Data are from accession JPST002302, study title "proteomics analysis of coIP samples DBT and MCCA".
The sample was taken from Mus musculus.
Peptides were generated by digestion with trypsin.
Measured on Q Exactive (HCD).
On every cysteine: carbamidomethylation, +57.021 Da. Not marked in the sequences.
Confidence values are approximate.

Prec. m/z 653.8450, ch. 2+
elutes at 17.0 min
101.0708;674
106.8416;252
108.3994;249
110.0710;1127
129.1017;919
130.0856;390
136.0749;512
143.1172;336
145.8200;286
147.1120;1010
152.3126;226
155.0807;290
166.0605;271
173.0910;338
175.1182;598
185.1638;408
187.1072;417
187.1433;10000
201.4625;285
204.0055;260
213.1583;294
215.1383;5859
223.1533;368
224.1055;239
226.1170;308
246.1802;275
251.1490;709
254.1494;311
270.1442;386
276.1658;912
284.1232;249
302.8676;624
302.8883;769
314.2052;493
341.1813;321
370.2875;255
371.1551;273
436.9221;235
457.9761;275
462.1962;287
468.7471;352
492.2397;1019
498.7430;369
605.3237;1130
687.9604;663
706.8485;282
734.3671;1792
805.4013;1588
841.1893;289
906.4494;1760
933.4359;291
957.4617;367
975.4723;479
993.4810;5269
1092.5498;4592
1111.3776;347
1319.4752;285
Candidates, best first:
#1 TIVSTAQ[Deamidated]ISETR: firm
Molecular formula: C54H95N15O22; Matched intensity: 70%; Backbone bonds with an ion: 9 of 11; Organism: Mus musculus; Precursor neutral mass: 1305.675 Da
Peaks accounted for: 155.0807: int(TA-H2O), 173.0910: int(TA), 175.1182: y1, 185.1638: int(IV-CO), 187.1072: int(VS), 187.1433: a2, 213.1583: int(IV), 215.1383: b2, 276.1658: y2, 314.2052: b3, 492.2397: y4, 605.3237: y5, 734.3671: y6, 805.4013: y7, 906.4494: y8, 975.4723: y9-H2O, 993.4810: y9, 1092.5498: y10